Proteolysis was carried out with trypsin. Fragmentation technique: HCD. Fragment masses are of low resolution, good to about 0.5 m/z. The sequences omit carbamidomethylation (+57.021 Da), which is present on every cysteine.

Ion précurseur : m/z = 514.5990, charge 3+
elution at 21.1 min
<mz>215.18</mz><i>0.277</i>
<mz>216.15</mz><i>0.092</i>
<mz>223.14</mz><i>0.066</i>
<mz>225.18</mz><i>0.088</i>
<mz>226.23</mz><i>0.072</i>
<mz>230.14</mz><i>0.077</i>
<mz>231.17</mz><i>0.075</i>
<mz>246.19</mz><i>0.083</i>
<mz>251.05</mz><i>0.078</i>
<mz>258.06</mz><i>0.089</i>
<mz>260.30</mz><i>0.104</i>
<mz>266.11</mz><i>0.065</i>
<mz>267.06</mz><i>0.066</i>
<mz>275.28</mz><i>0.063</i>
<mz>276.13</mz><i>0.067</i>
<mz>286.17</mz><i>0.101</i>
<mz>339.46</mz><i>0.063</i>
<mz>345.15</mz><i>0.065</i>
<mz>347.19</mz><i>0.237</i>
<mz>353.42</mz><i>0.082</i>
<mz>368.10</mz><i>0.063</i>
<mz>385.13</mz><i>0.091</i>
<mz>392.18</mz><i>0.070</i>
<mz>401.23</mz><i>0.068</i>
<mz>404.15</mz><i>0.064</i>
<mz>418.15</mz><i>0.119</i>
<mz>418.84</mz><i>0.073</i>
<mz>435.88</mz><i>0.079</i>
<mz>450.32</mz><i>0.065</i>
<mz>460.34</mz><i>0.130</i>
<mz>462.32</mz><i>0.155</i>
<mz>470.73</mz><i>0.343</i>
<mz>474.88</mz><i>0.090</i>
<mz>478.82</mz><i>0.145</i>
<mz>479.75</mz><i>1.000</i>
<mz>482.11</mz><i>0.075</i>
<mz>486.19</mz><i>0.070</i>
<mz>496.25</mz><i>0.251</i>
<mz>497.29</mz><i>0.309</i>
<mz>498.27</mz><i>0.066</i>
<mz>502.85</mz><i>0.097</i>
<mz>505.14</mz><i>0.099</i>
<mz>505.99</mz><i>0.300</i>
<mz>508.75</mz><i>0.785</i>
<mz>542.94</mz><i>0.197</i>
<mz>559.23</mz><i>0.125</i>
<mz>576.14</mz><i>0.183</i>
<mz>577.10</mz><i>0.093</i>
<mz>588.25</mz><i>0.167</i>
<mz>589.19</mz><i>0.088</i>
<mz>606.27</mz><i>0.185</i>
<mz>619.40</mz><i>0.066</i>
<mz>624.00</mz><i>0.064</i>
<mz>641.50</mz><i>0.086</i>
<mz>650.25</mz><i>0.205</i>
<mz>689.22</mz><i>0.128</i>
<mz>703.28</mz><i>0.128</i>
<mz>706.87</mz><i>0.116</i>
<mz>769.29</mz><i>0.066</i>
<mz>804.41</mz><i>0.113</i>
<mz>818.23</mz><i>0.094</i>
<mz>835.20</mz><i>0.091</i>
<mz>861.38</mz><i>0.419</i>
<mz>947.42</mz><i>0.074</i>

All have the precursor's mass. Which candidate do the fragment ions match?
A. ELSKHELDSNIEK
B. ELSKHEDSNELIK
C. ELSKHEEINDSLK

Option C: ELSKHEEINDSLK.

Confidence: confident, 99%
Interpreted peaks: 215.18 a2; 225.18 b2-H2O; 260.30 y2; 345.15 y6 2+; 347.19 y3; 418.15 b7-H2O 2+; 462.32 y4; 508.75 prec-H2O 3+; 542.94 y9 2+; 559.23 y5-NH3; 576.14 y5; 577.10 y5 isotope; 650.25 y11 2+; 689.22 y6 or b12-H2O 2+; 706.87 y12 2+; 818.23 y7; 947.42 y8